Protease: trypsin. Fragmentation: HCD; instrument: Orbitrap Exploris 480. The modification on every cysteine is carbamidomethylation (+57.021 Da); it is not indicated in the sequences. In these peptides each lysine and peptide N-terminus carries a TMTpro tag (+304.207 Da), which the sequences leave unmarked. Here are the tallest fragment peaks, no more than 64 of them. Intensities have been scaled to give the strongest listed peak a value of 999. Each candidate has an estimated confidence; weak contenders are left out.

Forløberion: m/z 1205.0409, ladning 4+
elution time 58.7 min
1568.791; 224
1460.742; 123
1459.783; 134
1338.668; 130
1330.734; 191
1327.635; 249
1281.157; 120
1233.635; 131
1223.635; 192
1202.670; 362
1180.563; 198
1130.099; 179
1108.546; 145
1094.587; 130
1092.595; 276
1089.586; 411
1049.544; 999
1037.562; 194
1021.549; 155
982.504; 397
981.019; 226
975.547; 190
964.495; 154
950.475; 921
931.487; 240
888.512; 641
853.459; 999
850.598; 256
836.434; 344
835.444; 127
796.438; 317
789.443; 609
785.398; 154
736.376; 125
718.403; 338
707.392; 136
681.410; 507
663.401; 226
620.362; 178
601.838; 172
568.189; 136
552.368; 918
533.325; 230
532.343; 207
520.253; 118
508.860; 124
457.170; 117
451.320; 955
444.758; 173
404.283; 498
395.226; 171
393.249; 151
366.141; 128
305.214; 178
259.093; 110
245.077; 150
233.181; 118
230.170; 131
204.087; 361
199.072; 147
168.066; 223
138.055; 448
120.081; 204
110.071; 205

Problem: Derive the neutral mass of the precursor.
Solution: By the relation M = (m/z − 1.00728) × 4, M is 4816.134 Da.

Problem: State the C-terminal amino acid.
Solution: Lysine [K].

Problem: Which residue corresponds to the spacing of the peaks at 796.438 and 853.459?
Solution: That is a gap of 57.021, so it matches glycine (G) (residue mass 57.021).

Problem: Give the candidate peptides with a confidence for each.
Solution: {"VESSENVPSPTHPPVVINAADDDEDDDDQFS[Phospho]EEGDETK": 0.99}

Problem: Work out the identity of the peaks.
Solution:
110.071	Imm-H
120.081	Imm-F
245.077	int(DE)
259.093	int(EE)
305.214	whole tag
393.249	int(PPVV)
404.283	b1
451.320	y1
520.253	int(PSPTH)
533.325	b2
552.368	y2
620.362	b3
663.401	y3-H2O
681.410	y3
707.392	b4
796.438	y4
835.444	y5-H2O
836.434	b5
853.459	y5
931.487	b15^2
950.475	b6
964.495	y6-H2O
981.019	b16^2
982.504	y6
1021.549	a7
1037.562	b17^2
1049.544	b7
1094.587	b18^2
1130.099	b19^2
1233.635	b9
1327.635	y9-H3PO4
1568.791	b12